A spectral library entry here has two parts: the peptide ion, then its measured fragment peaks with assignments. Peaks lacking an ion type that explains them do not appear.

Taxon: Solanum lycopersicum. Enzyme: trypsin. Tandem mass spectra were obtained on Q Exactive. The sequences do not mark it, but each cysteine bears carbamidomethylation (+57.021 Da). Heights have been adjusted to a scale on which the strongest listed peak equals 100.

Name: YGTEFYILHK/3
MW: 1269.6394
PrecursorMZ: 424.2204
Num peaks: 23
110.072 20 Imm-H
120.081 34 Imm-F
129.102 9 y1-H2O
130.086 4 y1-NH3
131.081 5 int(GT-CO)
136.076 100 Imm-Y
141.066 7 int(GT-H2O)
147.113 8 y1
159.076 5 int(GT)
203.103 2 int(TE-CO)
221.093 3 b2
231.097 2 int(TE)
251.150 14 int(LH)
266.161 11 y2-H2O
284.172 20 y2
304.130 2 b3-H2O
311.139 2 int(FY)
364.235 5 int(ILH)
397.256 12 y3
510.340 9 y4
580.240 5 b5-H2O
673.403 7 y5
820.469 8 y6
Chance of being right: 0.99

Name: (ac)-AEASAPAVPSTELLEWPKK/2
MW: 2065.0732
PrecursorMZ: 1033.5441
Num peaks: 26
114.055 4 b1
129.102 5 y1-H2O
141.102 3 int(AP-CO)
147.112 3 y1
169.097 17 int(AP)
226.155 3 int(PK)
243.098 37 b2
268.166 14 int(PAV)
286.139 3 a3
314.135 40 b3
372.260 10 y3
383.156 79 b4-H2O
401.167 16 b4
454.193 52 b5-H2O
472.204 4 b5
558.340 11 y4
664.365 4 y11++
664.869 4 y11++ 13C
687.383 4 y5
797.951 4 y14++
798.448 4 y14++ 13C
1327.722 100 y11
1426.804 4 y12
1497.829 4 y13
1594.888 63 y14
1752.945 3 y16
Chance of being right: 0.99

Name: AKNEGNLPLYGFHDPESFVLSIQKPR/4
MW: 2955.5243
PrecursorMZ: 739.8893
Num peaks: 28
120.081 67 Imm-F
136.076 29 Imm-Y
173.129 69 int(LS-CO)
200.139 38 b2
201.124 39 int(LS)
272.172 25 y2
364.725 8 y6++
400.267 18 y3
511.305 8 y4-NH3
528.327 42 y4
641.407 26 y5
727.373 19 b7
728.443 100 y6
778.880 9 b14++
826.939 17 y14++
841.527 82 y7
891.926 8 b16++
926.438 21 b17-H2O++
926.933 26 b17-NH3++
928.984 14 y16++
935.447 27 b17++
940.602 19 y8
999.965 17 b18-H2O++
1008.980 16 b18++
1009.477 29 b18++ 13C
1010.521 29 y17++
1115.587 36 y19++
1400.797 19 y12
Chance of being right: 0.99